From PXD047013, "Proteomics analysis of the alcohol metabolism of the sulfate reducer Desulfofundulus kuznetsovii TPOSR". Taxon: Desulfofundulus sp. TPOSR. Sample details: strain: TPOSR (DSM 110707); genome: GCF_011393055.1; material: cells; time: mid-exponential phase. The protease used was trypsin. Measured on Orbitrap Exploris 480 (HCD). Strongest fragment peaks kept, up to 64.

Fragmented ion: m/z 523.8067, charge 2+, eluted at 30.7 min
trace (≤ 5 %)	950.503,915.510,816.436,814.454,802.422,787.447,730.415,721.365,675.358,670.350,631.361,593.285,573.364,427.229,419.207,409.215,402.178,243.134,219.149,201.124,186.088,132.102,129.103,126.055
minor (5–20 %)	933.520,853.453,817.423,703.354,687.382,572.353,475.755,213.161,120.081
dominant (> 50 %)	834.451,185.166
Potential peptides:
* LVFDRVGQL - 0.50
* LVFDRVGQI - 0.50
Leucine and isoleucine cannot be told apart here.
Observed mass: 1045.599 Da
Ions assigned for the first candidate: y1 132.102, y5 572.353, y6 687.382, y7 834.451, y8 933.520, b2 213.161, b5 631.361, b7 787.447, b8 915.510, y2-NH3 243.134, y6-NH3 670.350, y7-H2O 816.436, y7-NH3 817.423, y7-NH3(2+) 409.215, a2 185.166, internal-GQ 186.088, internal-FDR 419.207, imm F 120.081